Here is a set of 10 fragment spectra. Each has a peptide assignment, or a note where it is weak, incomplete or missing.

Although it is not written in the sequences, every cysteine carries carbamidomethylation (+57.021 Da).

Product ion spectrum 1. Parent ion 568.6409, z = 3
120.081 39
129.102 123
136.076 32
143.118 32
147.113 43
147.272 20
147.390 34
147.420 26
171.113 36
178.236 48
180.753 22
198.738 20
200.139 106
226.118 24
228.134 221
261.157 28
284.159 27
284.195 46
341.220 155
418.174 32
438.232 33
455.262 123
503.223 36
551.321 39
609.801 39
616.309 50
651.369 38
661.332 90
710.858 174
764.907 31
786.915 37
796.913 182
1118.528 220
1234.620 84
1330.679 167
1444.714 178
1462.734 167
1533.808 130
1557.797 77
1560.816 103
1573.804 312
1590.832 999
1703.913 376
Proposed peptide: IGIVSPGVPMEIVLNK with a calcium ion in place of two protons (+37.947 Da); the site is not settled
ID confidence: 0.90
Labelled peaks: y1-H2O+ (129.102) | a2+ (143.118) | y1+ (147.113) | b2+ (171.113) | LN-CO internal (200.139) | LN internal (228.134) | y2+ (261.157) | VSP internal (284.159) | b3+ (284.195) | y12++ (661.332) | y13++ (710.858) | y15-H2O++ (786.915) | b11+ (1118.528) | y11+ (1234.620) | b13+ (1330.679) | y14+ (1533.808) | b15+ (1557.797) | y15-NH3+ (1573.804) | y15+ (1590.832) | parent+ (1703.913)

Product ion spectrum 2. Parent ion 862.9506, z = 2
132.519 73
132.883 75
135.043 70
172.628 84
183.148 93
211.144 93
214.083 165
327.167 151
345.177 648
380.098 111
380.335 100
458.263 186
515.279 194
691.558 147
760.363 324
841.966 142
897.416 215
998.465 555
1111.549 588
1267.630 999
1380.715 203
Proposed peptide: (carb)-STLLGVLTHGELDNGR
ID confidence: 0.40
Labelled peaks: b2-H2O+ (214.083) | b3-H2O+ (327.167) | b3+ (345.177) | b4+ (458.263) | b5+ (515.279) | y7+ (760.363) | y8+ (897.416) | y9+ (998.465) | y10+ (1111.549) | y12+ (1267.630) | y13+ (1380.715)

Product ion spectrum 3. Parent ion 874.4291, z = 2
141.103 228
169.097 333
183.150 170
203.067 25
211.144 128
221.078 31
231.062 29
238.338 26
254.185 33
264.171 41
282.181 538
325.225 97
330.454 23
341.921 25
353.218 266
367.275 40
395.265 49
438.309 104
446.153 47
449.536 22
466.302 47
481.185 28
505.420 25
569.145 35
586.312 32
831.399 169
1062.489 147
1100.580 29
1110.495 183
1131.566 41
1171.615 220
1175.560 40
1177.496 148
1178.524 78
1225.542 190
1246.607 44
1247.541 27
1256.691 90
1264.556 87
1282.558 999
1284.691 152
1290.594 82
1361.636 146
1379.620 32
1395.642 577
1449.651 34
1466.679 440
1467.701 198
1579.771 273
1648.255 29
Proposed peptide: APLALGN(deam)RFTELQDDS
ID confidence: 0.98
Labelled peaks: a2+ (141.103) | b2+ (169.097) | PL-CO internal (183.150) | y2-H2O+ (203.067) | PL internal (211.144) | y2+ (221.078) | DD internal (231.062) | a3+ (254.185) | b3-H2O+ (264.171) | b3+ (282.181) | a4+ (325.225) | b4+ (353.218) | PLAL internal (395.265) | a5+ (438.309) | y4-H2O+ (446.153) | b5+ (466.302) | b11++ (586.312) | y9+ (1110.495) | b11+ (1171.615) | y10+ (1225.542) | y11-H2O+ (1264.556) | y11+ (1282.558) | b12+ (1284.691) | y12+ (1395.642) | y13-NH3+ (1449.651) | y13+ (1466.679) | y14+ (1579.771)

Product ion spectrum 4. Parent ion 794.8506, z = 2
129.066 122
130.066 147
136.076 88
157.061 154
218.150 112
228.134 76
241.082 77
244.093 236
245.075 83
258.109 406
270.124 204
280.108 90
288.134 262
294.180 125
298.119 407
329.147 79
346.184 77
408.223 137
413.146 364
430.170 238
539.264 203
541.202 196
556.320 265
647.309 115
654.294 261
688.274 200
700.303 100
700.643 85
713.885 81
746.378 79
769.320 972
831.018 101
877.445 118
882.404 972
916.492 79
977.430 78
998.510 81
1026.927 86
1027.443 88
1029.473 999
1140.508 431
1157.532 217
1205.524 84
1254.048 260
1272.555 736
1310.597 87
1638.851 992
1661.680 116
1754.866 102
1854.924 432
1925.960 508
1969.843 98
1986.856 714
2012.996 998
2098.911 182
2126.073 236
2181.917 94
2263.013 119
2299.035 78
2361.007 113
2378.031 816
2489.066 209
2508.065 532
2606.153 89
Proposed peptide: EWDQFIDDMNFK with an M+1 precursor
ID confidence: 0.90
Labelled peaks: a2+ (288.134) | y2+ (294.180) | b2-H2O+ (298.119) | y3+ (408.223) | b3-H2O+ (413.146) | WDQ internal (430.170) | y4+ (539.264) | b4-H2O+ (541.202) | y5+ (654.294) | b5-H2O+ (688.274) | y6+ (769.320) | y7+ (882.404) | y8+ (1029.473) | y9-NH3+ (1140.508) | y9+ (1157.532) | y10+ (1272.555)

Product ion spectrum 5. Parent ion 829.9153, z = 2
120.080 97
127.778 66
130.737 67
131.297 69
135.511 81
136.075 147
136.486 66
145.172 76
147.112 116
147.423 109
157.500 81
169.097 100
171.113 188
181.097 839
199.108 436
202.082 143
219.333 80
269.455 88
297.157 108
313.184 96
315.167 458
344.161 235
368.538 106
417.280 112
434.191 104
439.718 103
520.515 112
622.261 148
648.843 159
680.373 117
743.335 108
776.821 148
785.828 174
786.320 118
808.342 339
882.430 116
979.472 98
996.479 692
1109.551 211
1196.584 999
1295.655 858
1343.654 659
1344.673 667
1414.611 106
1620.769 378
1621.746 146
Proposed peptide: NSIFSLNSDTFSGLR with an M+1 precursor
ID confidence: 0.99
Labelled peaks: imm. F (120.080) | b2+ (202.082) | b3-H2O+ (297.157) | b3+ (315.167) | y6+ (680.373) | y8+ (882.430) | y9+ (996.479) | y10+ (1109.551) | y11+ (1196.584) | y12+ (1343.654)

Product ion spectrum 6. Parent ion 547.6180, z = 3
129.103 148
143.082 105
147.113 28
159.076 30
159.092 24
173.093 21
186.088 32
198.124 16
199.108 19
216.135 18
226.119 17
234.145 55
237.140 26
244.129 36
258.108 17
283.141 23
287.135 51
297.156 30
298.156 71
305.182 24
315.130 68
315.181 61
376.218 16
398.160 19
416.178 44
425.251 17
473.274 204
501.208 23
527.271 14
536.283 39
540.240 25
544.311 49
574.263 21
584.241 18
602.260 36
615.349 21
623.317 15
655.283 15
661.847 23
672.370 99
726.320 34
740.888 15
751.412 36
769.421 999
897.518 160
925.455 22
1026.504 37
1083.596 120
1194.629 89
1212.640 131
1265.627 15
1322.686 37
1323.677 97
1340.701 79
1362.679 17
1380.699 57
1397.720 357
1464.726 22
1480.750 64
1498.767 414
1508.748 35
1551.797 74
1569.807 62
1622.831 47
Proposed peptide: AATGQEWKPGAAPAASK
ID confidence: 0.99
Labelled peaks: y1-H2O+ (129.103) | b2+ (143.082) | y1+ (147.113) | TG internal (159.076) | imm. W (159.092) | AT internal (173.093) | GQ internal (186.088) | a3+ (216.135) | b3-H2O+ (226.119) | y2+ (234.145) | y5++ (237.140) | b3+ (244.129) | QE internal (258.108) | b4-H2O+ (283.141) | TGQ internal (287.135) | PGAA internal (297.156) | y3+ (305.182) | GQE internal (315.130) | WK internal (315.181) | y4+ (376.218) | TGQE internal (416.178) | y5+ (473.274) | GQEW internal (501.208) | b6-H2O+ (540.240) | y6+ (544.311) | y7+ (615.349) | y13-H2O++ (661.847) | y8+ (672.370) | b7-H2O+ (726.320) | y15-H2O++ (740.888) | y9-H2O+ (751.412) | y9+ (769.421) | y10+ (897.518) | b10+ (1026.504) | y11+ (1083.596) | y12-H2O+ (1194.629) | y12+ (1212.640) | b13+ (1265.627) | y13-H2O+ (1322.686) | y13-NH3+ (1323.677) | y13+ (1340.701) | y14-NH3+ (1380.699) | y14+ (1397.720) | y15-H2O+ (1480.750) | y15+ (1498.767) | y16-H2O+ (1551.797) | y16+ (1569.807)

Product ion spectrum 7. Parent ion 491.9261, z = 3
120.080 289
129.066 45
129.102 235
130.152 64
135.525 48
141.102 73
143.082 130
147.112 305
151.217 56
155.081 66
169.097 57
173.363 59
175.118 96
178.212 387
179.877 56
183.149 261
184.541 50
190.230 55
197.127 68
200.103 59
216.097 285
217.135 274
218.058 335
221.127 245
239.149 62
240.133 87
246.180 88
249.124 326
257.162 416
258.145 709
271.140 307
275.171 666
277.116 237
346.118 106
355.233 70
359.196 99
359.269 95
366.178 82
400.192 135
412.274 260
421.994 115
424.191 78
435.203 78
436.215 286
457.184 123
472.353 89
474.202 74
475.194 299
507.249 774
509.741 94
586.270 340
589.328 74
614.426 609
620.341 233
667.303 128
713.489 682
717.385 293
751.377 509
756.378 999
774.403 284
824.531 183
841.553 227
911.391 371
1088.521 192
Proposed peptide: RNEWLGPIASSSR with an M+1 precursor
ID confidence: 0.99
Labelled peaks: y1+ (175.118) | y7++ (359.196) | b3+ (400.192) | y4+ (436.215) | y5+ (507.249) | b4+ (586.270) | y7+ (717.385) | b6+ (756.378) | y8+ (774.403)

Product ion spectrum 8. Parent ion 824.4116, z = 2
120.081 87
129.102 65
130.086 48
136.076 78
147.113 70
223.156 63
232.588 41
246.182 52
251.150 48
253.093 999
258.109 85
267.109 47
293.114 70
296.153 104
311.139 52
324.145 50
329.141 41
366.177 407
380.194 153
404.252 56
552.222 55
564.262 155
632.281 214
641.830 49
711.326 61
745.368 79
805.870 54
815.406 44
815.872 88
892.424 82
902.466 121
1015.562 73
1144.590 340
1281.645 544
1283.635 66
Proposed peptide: DHIHEIFSTYGTVK with an M+1 precursor
ID confidence: 0.99
Labelled peaks: imm. F (120.081) | y1-H2O+ (129.102) | y1-NH3+ (130.086) | imm. Y (136.076) | y1+ (147.113) | HI-CO internal (223.156) | y2+ (246.182) | HI internal (251.150) | b2+ (253.093) | HE internal (267.109) | b3+ (366.177) | IHE internal (380.194) | y4+ (404.252) | b5+ (632.281) | b6+ (745.368) | parent-NH3++ (815.406) | b7+ (892.424) | y8+ (902.466) | y9+ (1015.562) | y10+ (1144.590) | y11+ (1281.645)

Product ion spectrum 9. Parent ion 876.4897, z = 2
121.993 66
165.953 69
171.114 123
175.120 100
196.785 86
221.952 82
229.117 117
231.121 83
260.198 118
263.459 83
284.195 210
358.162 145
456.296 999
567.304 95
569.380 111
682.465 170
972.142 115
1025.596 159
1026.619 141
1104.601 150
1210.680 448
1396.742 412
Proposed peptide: GILAGEGQDEVLIPLAR with an M+1 precursor
ID confidence: 0.99
Labelled peaks: b2+ (171.114) | y1+ (175.120) | EV internal (229.117) | b3+ (284.195) | y4+ (456.296) | y5+ (569.380) | y6+ (682.465) | y9+ (1025.596) | y11+ (1210.680) | y13+ (1396.742)

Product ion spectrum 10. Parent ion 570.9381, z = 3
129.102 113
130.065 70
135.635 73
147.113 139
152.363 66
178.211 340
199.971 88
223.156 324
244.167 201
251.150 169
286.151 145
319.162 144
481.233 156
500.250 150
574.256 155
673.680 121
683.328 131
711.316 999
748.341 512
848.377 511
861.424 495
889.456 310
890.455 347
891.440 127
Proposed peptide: RTGDGSHHLWGWGDK with an M+2 precursor
ID confidence: 0.90
Labelled peaks: y1-H2O+ (129.102) | y1+ (147.113) | HL-CO internal (223.156) | HL internal (251.150) | y3+ (319.162) | b9++ (481.233) | b6+ (574.256) | b7+ (711.316) | y6+ (748.341) | b8+ (848.377) | y7+ (861.424)

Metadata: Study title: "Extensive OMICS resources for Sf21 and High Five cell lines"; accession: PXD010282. Species listed for the study: Spodoptera frugiperda and Trichoplusia ni. Protein cleavage by trypsin. Multiply charged fragments may be listed at their singly charged m/z, since the data were charge-deconvoluted.